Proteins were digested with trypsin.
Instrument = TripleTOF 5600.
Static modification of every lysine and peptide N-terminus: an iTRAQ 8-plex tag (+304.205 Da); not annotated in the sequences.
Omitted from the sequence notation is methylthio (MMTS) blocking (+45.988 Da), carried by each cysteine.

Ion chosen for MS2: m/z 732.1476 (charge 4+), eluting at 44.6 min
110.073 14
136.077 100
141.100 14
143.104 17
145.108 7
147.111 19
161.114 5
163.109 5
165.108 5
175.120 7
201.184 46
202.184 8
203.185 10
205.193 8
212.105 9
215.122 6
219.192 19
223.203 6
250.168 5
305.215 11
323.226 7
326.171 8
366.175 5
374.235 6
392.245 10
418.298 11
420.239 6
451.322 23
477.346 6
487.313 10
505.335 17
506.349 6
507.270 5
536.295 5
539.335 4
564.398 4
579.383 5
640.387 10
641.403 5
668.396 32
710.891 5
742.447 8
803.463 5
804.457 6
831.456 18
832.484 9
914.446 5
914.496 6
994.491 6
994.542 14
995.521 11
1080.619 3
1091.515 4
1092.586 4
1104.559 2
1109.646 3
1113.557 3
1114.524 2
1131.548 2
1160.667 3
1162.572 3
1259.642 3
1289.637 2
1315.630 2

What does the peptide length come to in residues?
Its length is 16 residues.

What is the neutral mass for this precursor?
(m/z − 1.00728) × 4 = 2924.561 Da.

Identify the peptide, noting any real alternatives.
{"SLYYYIQQDTKGDYQK": "99%"}

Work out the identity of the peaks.
136.077 imm(Y); 668.396 b3; 451.322 y1; 831.456 b4; 505.335 b2; 994.542 b5; 305.215 whole tag; 392.245 b1; 742.447 y3; 914.496 y5; 420.239 y4-H2O++; 477.346 a2; 579.383 y2; 803.463 a4; 1092.586 b13++

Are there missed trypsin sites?
The number of missed sites is 1: after K11.